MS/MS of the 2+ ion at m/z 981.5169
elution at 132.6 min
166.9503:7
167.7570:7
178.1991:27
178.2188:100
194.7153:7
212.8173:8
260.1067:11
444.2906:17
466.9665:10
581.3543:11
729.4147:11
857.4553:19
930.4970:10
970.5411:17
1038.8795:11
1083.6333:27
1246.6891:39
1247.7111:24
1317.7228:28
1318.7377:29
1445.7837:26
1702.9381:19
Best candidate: MQSGLQAYLLEFHGLVR
Reliability: 99%
Theoretical neutral mass: 1961.0193 Da; Precursor mass error: -0.0 ppm; Explained intensity: 52%; Precursor neutral mass: 1961.019 Da; Order not fixed by the main ion series: M1-Q2, S3-L5, E11-F12, G14-R17
Identified fragments:
y4 444.2906
y5 581.3543
y7 857.4553
y8 970.5411
y9 1083.6333
y10 1246.6891
y11 1317.7228
y12 1445.7837
y15 1702.9381
b2 260.1067
y11 isotope 1318.7377

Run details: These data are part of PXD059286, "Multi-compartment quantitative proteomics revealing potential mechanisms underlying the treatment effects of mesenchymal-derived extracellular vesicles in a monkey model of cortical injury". Sample source (organism): Macaca mulatta. Experimental condition: material: depleted plasma; health: cortical injury of primary motor cortex; time: 14 days after injury (before second infusion). Proteins were cut into peptides with trypsin. Note that the data were acquired on Orbitrap Fusion Lumos with HCD fragmentation.